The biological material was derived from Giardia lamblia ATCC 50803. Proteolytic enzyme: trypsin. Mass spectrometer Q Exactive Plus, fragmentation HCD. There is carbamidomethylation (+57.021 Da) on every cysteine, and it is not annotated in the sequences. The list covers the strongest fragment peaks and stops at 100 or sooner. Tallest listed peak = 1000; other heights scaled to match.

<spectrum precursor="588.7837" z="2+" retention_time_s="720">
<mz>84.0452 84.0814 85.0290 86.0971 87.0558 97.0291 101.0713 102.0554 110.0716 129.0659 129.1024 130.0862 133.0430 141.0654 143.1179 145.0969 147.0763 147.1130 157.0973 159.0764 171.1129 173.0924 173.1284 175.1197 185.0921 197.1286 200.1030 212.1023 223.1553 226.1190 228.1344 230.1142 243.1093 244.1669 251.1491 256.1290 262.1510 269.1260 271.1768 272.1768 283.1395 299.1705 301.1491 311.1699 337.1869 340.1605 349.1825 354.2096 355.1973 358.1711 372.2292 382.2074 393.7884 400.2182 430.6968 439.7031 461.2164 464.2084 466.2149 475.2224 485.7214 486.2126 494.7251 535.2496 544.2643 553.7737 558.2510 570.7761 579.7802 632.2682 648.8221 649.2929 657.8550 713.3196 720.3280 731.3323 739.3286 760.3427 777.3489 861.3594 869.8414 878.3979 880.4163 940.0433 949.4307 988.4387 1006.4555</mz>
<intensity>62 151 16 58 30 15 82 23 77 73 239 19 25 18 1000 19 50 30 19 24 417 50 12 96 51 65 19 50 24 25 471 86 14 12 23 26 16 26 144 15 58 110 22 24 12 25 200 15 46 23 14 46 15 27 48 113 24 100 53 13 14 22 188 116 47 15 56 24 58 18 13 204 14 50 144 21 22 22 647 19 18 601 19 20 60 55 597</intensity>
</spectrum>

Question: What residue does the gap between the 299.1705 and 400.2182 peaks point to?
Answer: The spacing of 101.0477 matches threonine (T), whose residue mass is 101.0477.

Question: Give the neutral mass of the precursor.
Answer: The calculation (m/z − 1.00728) × 2 returns 1175.553 Da.

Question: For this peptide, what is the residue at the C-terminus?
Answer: R, that is, arginine.

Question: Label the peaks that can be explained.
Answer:
Imm-N	87.0558
internal-GA-CO	101.0713
internal-GA	129.0659
internal-VG-CO	129.1024
internal-TG-H2O	141.0654
a2	143.1179
internal-AT-CO	145.0969
internal-VG	157.0973
internal-TG	159.0764
b2	171.1129
internal-AT	173.0924
y1	175.1197
internal-GAT-H2O	212.1023
b3	228.1344
internal-GAT	230.1142
internal-GAN	243.1093
y2	262.1510
a4	271.1768
b4	299.1705
internal-ATGA	301.1491
y3	349.1825
b5-H2O	382.2074
b5	400.2182
y9-H2O^2+	430.6968
y9^2+	439.7031
y4	464.2084
y10-H2O^2+	466.2149
y10^2+	475.2224
y11-H2O^2+	494.7251
y5	535.2496
y12-H2O^2+	544.2643
parent-H2O^2+	579.7802
y6-NH3	632.2682
y6	649.2929
y7	720.3280
y8	777.3489
y9-NH3	861.3594
y9	878.3979
y10	949.4307
y11-H2O	988.4387
y11	1006.4555

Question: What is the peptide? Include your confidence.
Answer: AVGATGANADSSR
Chance of being right: 99%
Competing matches: n/a

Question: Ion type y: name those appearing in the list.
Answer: y1, y2, y3, y4, y5, y6, y7, y8, y9, y10 and y11.

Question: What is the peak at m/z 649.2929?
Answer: The identity of the m/z 649.2929 peak is y6: the last 6 residues (NADSSR), charge 1+.

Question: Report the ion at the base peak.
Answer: m/z 143.1179 represents a2, namely the first 2 residues (AV), charge 1+, minus CO.